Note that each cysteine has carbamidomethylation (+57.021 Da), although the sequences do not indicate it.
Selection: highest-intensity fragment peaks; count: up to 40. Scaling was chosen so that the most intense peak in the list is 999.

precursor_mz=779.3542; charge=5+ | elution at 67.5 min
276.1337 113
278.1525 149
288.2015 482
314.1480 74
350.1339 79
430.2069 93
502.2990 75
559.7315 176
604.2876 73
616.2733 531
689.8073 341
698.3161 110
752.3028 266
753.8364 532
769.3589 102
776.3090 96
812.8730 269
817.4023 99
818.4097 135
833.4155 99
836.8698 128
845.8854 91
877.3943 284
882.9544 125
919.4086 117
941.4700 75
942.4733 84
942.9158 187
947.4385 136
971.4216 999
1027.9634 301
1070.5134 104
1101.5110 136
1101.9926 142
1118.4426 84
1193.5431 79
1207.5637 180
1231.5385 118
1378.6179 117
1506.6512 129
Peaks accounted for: {"278.1525": "y2", "604.2876": "y10++", "769.3589": "y13++", "812.8730": "y14++", "877.3943": "y15++", "941.4700": "y8", "942.4733": "y8 isotope", "942.9158": "y16++", "971.4216": "y17++", "1027.9634": "y18++", "1070.5134": "y9", "1101.5110": "y19++", "1207.5637": "y10"}
Call: ERFRCPEALFQPCFLGMESCGIHETTFNSIMK - 90%
Formula: C169H258N46O50S5
Theoretical neutral mass: 3891.7663 Da

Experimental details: Origin (species): Homo sapiens. Steady-state SILAC comparison of autophagy-deficient (Atg5 knockout) and wild-type primary human fibroblasts. Heavy-labeled wild-type cells with vector were mixed 1:1 with unlabeled Atg5-/- cells from quiescent cultures, then fractionated and analyzed by LC-MS/MS. Recorded for this sample: run type: fraction series; material: primary fibroblasts, quiescent; genotype: mixed 1:1: Atg5 knockout and wild type with vector; method: SILAC 13C6 Arg/Lys heavy (wild type) vs light (Atg5-/-), high-pH fractionation, Q Exactive; silac mix: heavy wild type plus vector, light Atg5-/-; fraction: fraction 6. Fragmentation: HCD.